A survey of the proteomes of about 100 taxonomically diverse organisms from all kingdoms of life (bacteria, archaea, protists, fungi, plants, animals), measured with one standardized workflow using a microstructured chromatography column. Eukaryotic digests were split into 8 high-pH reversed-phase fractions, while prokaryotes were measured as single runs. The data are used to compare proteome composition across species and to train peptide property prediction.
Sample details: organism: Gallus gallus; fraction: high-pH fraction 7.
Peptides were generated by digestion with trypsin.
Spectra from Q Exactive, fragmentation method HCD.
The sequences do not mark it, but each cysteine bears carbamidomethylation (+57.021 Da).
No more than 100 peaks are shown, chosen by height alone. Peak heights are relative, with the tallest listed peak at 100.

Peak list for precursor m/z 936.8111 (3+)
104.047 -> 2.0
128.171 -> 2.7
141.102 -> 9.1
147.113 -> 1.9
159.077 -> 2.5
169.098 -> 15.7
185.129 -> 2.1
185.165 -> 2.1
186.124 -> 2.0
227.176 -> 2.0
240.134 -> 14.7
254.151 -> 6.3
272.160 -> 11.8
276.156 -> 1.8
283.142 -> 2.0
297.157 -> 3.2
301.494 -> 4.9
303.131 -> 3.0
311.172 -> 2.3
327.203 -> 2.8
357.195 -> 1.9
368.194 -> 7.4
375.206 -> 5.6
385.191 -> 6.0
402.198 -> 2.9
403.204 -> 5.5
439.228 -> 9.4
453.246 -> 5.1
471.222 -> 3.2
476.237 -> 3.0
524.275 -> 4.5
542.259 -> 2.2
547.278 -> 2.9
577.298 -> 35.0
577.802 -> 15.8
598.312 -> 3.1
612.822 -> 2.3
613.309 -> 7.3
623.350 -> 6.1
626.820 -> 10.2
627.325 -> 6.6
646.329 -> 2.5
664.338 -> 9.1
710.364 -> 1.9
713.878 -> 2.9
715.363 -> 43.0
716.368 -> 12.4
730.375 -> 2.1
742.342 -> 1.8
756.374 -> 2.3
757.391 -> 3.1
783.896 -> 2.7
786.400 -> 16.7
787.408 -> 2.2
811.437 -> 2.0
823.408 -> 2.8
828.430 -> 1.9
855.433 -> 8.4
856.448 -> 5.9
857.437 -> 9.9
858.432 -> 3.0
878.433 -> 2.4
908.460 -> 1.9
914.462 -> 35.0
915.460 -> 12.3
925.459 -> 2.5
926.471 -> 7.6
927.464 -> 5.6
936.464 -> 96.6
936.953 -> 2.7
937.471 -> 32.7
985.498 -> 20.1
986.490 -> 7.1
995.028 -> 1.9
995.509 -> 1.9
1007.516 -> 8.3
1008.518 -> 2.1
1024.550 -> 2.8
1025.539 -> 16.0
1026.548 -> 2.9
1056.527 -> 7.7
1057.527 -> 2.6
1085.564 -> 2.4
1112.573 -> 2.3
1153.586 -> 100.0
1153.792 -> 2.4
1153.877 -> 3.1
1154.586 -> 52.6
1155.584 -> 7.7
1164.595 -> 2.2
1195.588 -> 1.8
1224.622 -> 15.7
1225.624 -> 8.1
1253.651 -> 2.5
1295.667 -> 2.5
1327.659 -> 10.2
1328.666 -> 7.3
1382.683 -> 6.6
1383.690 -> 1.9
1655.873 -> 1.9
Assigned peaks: 141.102 -> int. PA-CO | 147.113 -> y1 | 159.077 -> int. AS | 169.098 -> int. PA | 185.129 -> b2 | 240.134 -> int. AAP | 254.151 -> b3-H2O | 272.160 -> b3 | 276.156 -> y2 | 283.142 -> int. PAGG | 297.157 -> int. PAAG | 303.131 -> int. STGG | 311.172 -> int. AAPA | 368.194 -> int. PAAGA | 375.206 -> a4 | 385.191 -> b4-H2O | 403.204 -> b4 | 439.228 -> int. PAAGAA | 453.246 -> int. PAGGAV | 476.237 -> y4 | 547.278 -> y5 | 577.298 -> y13++ | 577.802 -> y13++ 13C | 612.822 -> y14++ | 715.363 -> y7 | 716.368 -> y7 13C | 756.374 -> b9 | 786.400 -> y8 | 787.408 -> y8 13C | 855.433 -> b10 | 857.437 -> y9 | 908.460 -> b11-H2O | 914.462 -> y10 | 915.460 -> y10 13C | 926.471 -> b11 | 985.498 -> y11 | 1007.516 -> b12-H2O | 1008.518 -> b12-H2O 13C | 1025.539 -> b12 | 1026.548 -> b12 13C | 1056.527 -> y12 | 1057.527 -> y12 13C | 1112.573 -> b13 | 1153.586 -> y13 | 1154.586 -> y13 13C | 1155.584 -> y13 13C2 | 1224.622 -> y14 | 1225.624 -> y14 13C | 1295.667 -> y15 | 1327.659 -> b16 | 1328.666 -> b16 13C | 1382.683 -> y16 | 1383.690 -> y16 13C | 1655.873 -> b20
First choice: LASMPAGGAVAVSTGGVSAAPAAGAAPAAAEEK
How sure: very high, 99%
PTMs: none; Precursor mass error: -0.3 ppm; Share of listed intensity explained: 68%; Cleavages seen: 23 of 32; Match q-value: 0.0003; Species: Gallus gallus; Measured neutral mass: 2807.411 Da; Stretches of unproven order: L1-A2, P5-A9, T14-G16, P27-A28, A30-E31